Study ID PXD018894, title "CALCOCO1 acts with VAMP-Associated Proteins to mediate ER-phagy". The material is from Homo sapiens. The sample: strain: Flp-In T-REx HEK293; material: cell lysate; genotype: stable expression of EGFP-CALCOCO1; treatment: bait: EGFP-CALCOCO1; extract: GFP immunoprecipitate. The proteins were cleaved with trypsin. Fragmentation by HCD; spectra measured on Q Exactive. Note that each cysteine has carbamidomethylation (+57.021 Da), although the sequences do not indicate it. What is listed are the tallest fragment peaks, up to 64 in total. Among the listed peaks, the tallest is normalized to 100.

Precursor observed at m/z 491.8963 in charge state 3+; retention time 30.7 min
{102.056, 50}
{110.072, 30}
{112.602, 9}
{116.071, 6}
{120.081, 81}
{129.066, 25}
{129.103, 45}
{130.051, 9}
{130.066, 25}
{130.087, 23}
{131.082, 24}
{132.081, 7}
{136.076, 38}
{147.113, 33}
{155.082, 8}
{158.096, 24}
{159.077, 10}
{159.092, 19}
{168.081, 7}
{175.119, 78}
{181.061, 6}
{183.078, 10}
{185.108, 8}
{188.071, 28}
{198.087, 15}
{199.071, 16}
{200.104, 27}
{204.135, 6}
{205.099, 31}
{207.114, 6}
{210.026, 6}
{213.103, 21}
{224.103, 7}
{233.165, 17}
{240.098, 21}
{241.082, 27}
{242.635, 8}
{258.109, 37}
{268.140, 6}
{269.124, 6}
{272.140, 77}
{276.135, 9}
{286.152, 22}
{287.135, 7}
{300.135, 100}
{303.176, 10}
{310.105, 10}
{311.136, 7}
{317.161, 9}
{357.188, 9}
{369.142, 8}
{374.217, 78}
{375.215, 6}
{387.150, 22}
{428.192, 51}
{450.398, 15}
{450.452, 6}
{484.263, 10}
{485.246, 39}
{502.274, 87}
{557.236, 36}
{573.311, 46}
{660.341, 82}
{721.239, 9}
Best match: [+26.0157]-SWQEEQSAQAQR [0.85]
Mods: an acetaldehyde adduct on the N-terminus; Theoretical neutral mass: 1472.6644 Da; Matched intensity: 59%; Cleavages seen: 9 of 11; Protein: Calcium-binding and coiled-coil domain-containing protein 1 (CALCOCO1, Q9P1Z2); Position in protein: 305-316; Taxon: Homo sapiens; Measured neutral mass: 1472.667 Da
Ion assignments: 102.056 -> immonium E, 131.082 -> SA-CO internal, 159.077 -> SA internal, 159.092 -> immonium W, 175.119 -> y1, 200.104 -> AQ internal, 240.098 -> QE-H2O internal, 258.109 -> QE internal, 269.124 -> QSA-H2O internal, 272.140 -> a2, 286.152 -> y2-NH3, 287.135 -> QSA internal, 300.135 -> b2, 303.176 -> y2, 357.188 -> y3-NH3, 369.142 -> QEE-H2O internal, 374.217 -> y3, 387.150 -> QEE internal, 428.192 -> b3, 484.263 -> y4-H2O, 485.246 -> y4-NH3, 502.274 -> y4, 557.236 -> b4, 573.311 -> y5, 660.341 -> y6